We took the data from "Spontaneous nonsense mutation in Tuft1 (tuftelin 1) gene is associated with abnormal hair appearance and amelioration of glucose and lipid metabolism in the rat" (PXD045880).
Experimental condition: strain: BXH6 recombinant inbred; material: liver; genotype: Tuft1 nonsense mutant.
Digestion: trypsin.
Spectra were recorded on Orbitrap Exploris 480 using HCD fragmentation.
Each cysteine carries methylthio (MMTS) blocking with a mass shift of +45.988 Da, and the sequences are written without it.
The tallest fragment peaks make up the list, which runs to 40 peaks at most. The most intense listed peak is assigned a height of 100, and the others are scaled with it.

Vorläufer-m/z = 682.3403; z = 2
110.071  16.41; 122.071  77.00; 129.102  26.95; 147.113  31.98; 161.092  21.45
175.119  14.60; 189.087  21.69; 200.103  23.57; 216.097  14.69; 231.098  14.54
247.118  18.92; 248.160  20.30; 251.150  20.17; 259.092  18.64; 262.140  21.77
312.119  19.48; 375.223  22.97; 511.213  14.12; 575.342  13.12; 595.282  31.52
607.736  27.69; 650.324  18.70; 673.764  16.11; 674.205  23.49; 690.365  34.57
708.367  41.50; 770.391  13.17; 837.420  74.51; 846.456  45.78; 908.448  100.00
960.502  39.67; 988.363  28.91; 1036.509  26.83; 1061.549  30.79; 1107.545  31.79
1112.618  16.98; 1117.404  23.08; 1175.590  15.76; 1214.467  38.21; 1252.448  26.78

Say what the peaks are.
147.113 y1 +K, 262.140 y2 +D, 375.223 y3 +L, 575.342 y5 +TV, 690.365 y6 +D, 846.456 y8 +GV, 960.502 y9 +N, 1061.549 y10 +T, 1175.590 y11 +N, 189.087 b2 +TS, 129.102 y1-H2O, 161.092 a2

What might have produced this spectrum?
TSNTNGVDTVLDK, 0.99

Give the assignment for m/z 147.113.
The signal at m/z 147.113 corresponds to y1, namely the last residue (K), charge 1+.

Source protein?
Long-chain fatty acid transport protein 2 (Slc27a2, P97524), residues 185 to 197.

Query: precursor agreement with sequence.
Theoretical m/z = 682.3386, thus error = +2.5 ppm.

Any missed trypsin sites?
The peptide contains none.